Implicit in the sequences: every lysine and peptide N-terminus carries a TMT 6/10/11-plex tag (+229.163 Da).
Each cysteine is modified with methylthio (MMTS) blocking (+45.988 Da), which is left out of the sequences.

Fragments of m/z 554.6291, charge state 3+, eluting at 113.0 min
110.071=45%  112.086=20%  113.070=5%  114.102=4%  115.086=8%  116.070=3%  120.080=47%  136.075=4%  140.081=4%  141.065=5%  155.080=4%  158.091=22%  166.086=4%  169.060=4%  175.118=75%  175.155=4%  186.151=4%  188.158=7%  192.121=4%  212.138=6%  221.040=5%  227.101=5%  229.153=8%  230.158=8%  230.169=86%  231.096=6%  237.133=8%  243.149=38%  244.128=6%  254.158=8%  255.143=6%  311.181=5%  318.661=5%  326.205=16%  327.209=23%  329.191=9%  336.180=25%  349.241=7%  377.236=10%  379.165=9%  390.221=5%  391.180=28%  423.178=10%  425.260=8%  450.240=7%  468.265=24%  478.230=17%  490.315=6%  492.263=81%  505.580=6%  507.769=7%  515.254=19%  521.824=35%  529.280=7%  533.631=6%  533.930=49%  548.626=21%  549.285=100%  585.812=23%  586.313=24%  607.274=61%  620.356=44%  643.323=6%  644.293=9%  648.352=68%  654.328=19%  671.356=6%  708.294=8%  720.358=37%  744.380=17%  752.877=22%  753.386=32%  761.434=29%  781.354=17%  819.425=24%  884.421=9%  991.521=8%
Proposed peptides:
  FDGVLTEGEGPRR	99%
Modified residues: only the fixed ones
Monoisotopic mass: 1660.8736 Da
Error: -4.9 ppm
Cleavages seen: 8 of 12
Protein: ERO1-like protein alpha (Ero1a, Q8R4A1)
Protein positions: 284-296
Neutral mass: 1660.865 Da
Order not shown by the fragments: T6-E7, G8-E9, G10-R12
Annotation: 549.29 b3, 230.17 whole tag, 492.26 b2, 175.12 y1, 648.35 b4, 120.08 F immonium, 620.36 a4, 243.15 y4²⁺, 761.43 b5, 336.18 y6²⁺, 468.27 y4-NH3, 586.31 y11²⁺ M+1, 585.81 y11²⁺, 158.09 y1-NH3, 548.63 p-H2O³⁺, 112.09 R-NH3 immonium, 654.33 y6-NH3, 744.38 b12²⁺, 377.24 b1, 884.42 y8-NH3, 254.16 int PR, 991.52 b7, 349.24 a1, 507.77 y9²⁺, 671.36 y6, 643.32 y12²⁺, 231.10 int TE, 311.18 int GPR, 155.08 int GP
Apparently also in the isolation window: CVELVHEEM[Oxidation]QR, charge 3, m/z 555.26; its peaks: 478.23 b2, 607.27 b3, 708.29 y5, 720.36 b4, 819.43 b5

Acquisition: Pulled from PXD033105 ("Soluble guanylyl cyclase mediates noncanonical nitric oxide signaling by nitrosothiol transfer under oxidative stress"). Species listed for the study: Mus musculus and Rattus norvegicus. Protein digestion was performed with trypsin. Mass spectrometer: Q Exactive HF.